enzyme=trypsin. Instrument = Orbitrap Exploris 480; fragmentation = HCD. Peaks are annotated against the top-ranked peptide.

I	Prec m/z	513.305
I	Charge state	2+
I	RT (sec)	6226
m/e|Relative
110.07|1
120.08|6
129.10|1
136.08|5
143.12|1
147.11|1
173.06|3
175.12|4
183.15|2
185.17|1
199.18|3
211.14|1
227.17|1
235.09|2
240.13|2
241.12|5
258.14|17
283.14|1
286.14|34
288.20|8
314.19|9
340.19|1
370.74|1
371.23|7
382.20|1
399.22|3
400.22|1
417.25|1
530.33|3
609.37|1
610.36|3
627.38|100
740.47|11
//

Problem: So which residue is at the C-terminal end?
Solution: That is arginine (R).

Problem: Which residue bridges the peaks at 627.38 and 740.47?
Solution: Subtraction gives 113.09, which matches the residue mass of leucine or isoleucine (L/I) (113.08).

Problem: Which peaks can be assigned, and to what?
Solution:
| m/z | ion |
|---|---|
| 173.06 | b2 |
| 175.12 | y1 |
| 183.15 | internal IP-CO |
| 199.18 | internal LI-CO |
| 211.14 | internal IP |
| 227.17 | internal LI |
| 258.14 | a3 |
| 286.14 | b3 |
| 288.20 | y2 |
| 314.19 | y5++ |
| 340.19 | internal PLE |
| 370.74 | y6++ |
| 371.23 | a4 |
| 399.22 | b4 |
| 400.22 | y3-NH3 |
| 417.25 | y3 |
| 530.33 | y4 |
| 627.38 | y5 |
| 740.47 | y6 |

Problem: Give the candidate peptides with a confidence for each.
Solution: DGLIPLEIR (prob. 99%)

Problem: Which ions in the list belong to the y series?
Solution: y1, y2, y3, y4, y5 and y6.

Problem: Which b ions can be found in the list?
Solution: b2, b3 and b4.